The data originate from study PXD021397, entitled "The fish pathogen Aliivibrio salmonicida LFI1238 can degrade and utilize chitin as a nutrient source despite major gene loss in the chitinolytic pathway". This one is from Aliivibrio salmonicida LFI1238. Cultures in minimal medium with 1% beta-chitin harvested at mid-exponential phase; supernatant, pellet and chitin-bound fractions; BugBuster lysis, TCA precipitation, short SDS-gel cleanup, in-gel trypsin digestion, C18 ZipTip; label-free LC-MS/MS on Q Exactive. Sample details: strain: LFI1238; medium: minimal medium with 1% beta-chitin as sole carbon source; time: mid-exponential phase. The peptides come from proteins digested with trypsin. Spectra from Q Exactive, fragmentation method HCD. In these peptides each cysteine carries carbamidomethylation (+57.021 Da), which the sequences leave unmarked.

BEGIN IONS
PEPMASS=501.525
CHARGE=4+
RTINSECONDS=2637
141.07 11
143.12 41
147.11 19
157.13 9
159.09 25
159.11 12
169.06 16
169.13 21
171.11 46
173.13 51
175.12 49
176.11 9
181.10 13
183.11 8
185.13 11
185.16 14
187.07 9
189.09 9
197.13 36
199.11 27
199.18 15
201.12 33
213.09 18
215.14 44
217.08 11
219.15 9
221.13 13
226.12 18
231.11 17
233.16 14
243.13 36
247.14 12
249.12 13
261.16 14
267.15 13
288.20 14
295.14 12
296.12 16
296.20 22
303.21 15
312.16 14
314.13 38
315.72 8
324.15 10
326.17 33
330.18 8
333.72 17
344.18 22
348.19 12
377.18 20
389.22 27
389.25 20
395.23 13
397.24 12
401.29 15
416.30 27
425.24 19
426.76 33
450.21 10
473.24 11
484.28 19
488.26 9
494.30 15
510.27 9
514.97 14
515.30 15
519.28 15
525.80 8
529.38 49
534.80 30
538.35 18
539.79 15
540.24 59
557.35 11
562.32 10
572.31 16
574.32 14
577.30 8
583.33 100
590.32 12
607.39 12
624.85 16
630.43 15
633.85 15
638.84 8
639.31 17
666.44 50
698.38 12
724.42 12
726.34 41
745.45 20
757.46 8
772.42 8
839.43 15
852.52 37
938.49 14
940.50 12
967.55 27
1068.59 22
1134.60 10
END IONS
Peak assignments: 147.11 -> y1 | 303.21 -> y2 | 416.30 -> y3 | 529.38 -> y4 | 666.44 -> y5 | 333.72 -> y5 2+ | 852.52 -> y6 | 426.76 -> y6 2+ | 967.55 -> y7 | 484.28 -> y7 2+ | 1068.59 -> y8 | 534.80 -> y8 2+ | 583.33 -> y9 2+ | 389.22 -> y9 3+ | 633.85 -> y10 2+ | 243.13 -> b2 | 344.18 -> b3 | 590.32 -> b5 | 525.80 -> y8-H2O 2+ | 574.32 -> y9-H2O 2+ | 624.85 -> y10-H2O 2+ | 698.38 -> y11-H2O 2+ | 326.17 -> b3-H2O | 425.24 -> b4-H2O | 572.31 -> b5-H2O | 215.14 -> a2 | 562.32 -> a5 | 296.12 -> int PTD-H2O | 314.13 -> int PTD | 330.18 -> int TVF-H2O | 348.19 -> int TVF | 159.09 -> imm(W)
Top hit: LETVFFTPTDWHLLRK
Posterior probability: 99%
Modified residues: none
Elemental formula: C96H143N23O24
Theoretical neutral mass: 2002.0676 Da
Bonds covered: 13 of 15
Neutral mass: 2002.071 Da